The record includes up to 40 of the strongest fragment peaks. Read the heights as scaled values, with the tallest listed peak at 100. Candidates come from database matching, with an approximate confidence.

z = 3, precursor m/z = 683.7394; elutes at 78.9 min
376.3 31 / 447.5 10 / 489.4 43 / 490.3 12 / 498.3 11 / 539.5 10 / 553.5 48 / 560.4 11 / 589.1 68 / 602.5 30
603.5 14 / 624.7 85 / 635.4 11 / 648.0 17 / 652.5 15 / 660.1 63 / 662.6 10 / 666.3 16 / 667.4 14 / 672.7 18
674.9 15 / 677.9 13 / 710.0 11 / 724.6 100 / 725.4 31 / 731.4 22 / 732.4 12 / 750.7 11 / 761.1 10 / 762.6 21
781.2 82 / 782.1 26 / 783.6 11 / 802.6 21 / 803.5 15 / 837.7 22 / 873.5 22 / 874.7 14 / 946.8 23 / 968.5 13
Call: (+229.16)-ILVQGC(+125.05)HAAAELIK(+229.16)
Confidence: secure, 99%
Next best: none
Mods: a TMT 6/10/11-plex tag on the N-terminus, N-ethylmaleimide on C6 and a TMT 6/10/11-plex tag on K14 | Chemical formula: C87[13C]8H159N21[15N]2O24S | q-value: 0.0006 | Organism: Mus musculus | Measured neutral mass: 2048.196 Da
Annotation: 376.3 [y1+], 489.4 [y2+], 490.3 [y2+ M+1], 553.5 [b7++], 589.1 [b8++], 602.5 [y3+], 603.5 [y3+ M+1], 624.7 [b9++], 660.1 [b10++], 677.9 [parent-H2O+++], 724.6 [b11++], 731.4 [y4+], 732.4 [y4+ M+1], 781.2 [b12++], 802.6 [y5+], 837.7 [b13++], 873.5 [y6+], 874.7 [y6+ M+1], 968.5 [b6+]

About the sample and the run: Sample organism: Mus musculus. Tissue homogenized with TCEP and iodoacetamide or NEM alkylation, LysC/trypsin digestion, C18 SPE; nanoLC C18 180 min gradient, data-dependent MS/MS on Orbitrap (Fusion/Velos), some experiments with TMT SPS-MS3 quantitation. The proteins had been digested by trypsin. Run on LTQ Orbitrap Velos, fragmented with CID. The fragment scans are low resolution (about ±0.5 m/z).